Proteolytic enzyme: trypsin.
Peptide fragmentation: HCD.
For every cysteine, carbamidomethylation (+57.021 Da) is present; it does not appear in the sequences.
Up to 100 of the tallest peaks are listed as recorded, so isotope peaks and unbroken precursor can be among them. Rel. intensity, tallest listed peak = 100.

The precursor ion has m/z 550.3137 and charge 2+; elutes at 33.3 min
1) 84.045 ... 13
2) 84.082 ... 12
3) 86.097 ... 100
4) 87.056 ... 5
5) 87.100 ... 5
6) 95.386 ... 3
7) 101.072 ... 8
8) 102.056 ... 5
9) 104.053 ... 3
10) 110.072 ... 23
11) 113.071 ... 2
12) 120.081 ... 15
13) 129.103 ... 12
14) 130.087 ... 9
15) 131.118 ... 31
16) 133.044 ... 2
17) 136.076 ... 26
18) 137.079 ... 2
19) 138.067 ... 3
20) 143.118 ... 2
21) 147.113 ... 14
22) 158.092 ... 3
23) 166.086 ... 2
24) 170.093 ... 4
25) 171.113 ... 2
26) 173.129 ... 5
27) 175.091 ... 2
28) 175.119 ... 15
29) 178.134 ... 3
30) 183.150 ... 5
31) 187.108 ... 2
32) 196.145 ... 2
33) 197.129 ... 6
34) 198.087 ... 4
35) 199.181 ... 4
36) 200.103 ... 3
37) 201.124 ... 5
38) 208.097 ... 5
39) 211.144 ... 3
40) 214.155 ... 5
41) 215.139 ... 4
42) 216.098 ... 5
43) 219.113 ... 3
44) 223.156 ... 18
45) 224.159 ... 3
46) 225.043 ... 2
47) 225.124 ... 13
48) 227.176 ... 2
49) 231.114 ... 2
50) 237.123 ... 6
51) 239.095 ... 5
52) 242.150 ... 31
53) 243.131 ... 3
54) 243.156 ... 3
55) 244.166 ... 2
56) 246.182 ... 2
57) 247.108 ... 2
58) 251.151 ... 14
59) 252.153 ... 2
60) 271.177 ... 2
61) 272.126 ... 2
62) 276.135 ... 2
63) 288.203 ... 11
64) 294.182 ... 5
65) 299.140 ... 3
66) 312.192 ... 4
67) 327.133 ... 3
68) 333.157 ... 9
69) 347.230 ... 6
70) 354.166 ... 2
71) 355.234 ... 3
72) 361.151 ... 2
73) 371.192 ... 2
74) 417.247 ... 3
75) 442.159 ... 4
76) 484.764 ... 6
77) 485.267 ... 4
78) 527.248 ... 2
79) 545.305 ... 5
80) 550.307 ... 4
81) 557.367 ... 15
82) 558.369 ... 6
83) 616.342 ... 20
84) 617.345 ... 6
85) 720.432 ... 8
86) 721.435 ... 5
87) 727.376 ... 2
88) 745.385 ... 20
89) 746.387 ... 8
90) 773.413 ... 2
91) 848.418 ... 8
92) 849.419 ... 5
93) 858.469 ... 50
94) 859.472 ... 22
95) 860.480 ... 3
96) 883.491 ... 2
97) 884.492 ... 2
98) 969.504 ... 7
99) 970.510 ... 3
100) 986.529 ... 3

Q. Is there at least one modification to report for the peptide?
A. Modifications to report: none.

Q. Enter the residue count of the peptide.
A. 9 residues long.

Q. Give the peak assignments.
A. y1 = 175.119, y2 = 288.203, y3 = 417.247, y4 = 545.305, y5 = 616.342, y6 = 745.385, y7 = 858.469, y8 = 986.529, b2 = 242.150, b3 = 355.234, y1-NH3 = 158.092, y2-NH3 = 271.177, y6-H2O = 727.376, y8-NH3 = 969.504, y8-H2O²⁺ = 484.764, b2-NH3 = 225.124, a2 = 214.155, precursor²⁺ = 550.307, AQ internal = 200.103, QLE internal = 371.192, imm E-H2O = 84.045, imm L/I = 86.097, imm Q = 101.072, imm E = 102.056, imm L/I+i = 87.100, b2+i = 243.156, y8-H2O²⁺+i = 485.267, y5+i = 617.345, y6+i = 746.387, y7+i = 859.472, y7+2i = 860.480, y8-NH3+i = 970.510

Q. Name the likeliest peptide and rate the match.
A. LQLEAQELR (prob. 90%)
Another precursor seems to contribute: GGTYYPITVK, charge 2, m/z 549.80; its peaks: y1 = 147.113, b3 = 216.098, y2 = 246.182, y3 = 347.230, y5 = 557.367, y6 = 720.432, y7 = 883.491